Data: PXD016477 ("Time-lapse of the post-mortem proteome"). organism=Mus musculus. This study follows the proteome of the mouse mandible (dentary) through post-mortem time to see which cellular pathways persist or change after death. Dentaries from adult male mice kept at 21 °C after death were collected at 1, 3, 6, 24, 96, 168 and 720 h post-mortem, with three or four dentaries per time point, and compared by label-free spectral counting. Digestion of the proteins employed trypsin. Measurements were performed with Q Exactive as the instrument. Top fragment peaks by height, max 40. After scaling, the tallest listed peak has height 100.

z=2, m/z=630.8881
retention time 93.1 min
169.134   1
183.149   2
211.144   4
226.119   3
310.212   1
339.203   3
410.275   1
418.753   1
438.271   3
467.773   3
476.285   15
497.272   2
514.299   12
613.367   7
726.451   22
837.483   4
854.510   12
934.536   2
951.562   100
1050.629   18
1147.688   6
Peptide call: IPVPQLVPLER
How sure: high
PTMs: none
Elemental formula: C59H101N15O15
Explained intensity: 99%
Bonds covered: 7 of 10
Observed mass: 1259.762 Da
Cleavage: one end was not made by the enzyme
Ion assignments:
951.562 y8
726.451 y6
1050.629 y9
476.285 y8++
514.299 y4
854.510 y7
613.367 y5
1147.688 y10
211.144 b2
837.483 y7-NH3
339.203 int(PQL)
467.773 y8-NH3++
438.271 int(VPQL)
226.119 int(PQ)
497.272 y4-NH3
183.149 a2
934.536 y8-NH3
418.753 y7-H2O++
310.212 b3